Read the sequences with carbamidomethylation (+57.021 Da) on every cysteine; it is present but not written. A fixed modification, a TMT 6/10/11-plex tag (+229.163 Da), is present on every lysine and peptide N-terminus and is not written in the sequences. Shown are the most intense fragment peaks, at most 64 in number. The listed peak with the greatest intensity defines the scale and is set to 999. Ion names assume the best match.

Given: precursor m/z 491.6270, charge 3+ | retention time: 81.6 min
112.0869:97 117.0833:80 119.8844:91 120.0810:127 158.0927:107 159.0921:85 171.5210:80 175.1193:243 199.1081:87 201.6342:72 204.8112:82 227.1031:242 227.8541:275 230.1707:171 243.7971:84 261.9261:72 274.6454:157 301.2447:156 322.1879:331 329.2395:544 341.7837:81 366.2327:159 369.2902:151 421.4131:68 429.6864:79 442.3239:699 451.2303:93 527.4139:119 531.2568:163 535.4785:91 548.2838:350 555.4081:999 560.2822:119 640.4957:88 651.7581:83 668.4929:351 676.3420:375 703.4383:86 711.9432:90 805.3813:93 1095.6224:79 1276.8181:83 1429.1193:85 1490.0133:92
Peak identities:
175.1193: y1 +R
322.1879: y2 +F
451.2303: y3 +E
548.2838: y4 +P
274.6454: y4(2+)
676.3420: y6 +GA
805.3813: y7 +E
329.2395: b1 +V
442.3239: b2 +L
555.4081: b3 +L
668.4929: b4 +L
158.0927: y1-NH3
531.2568: y4-NH3
301.2447: a1
527.4139: a3
640.4957: a4
199.1081: PE-CO internal
227.1031: PE internal
112.0869: imm. R-NH3
120.0810: imm. F
230.1707: tag ion
Likeliest peptide: VLLLEGAPEFR
How sure: confident
Elemental formula: C66[13C]4H114N15[15N]O18; Calculated monoisotopic mass: 1471.8602 Da; Explained intensity: 71%; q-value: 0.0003; Protein: Ubiquinone biosynthesis monooxygenase COQ6, mitochondrial (Coq6, Q9VMQ5); Location: 78-88; Species: Drosophila melanogaster; Observed mass: 1471.859 Da; Order not shown by the fragments: G6-A7

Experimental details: Organism: Drosophila melanogaster. Sample details: extract: iPOND streptavidin pull-down of EdU-labelled nascent chromatin; multiplexed conditions: EdU pulse and thymidine chase replicates. Proteolytic enzyme: trypsin. Ions fragmented via HCD.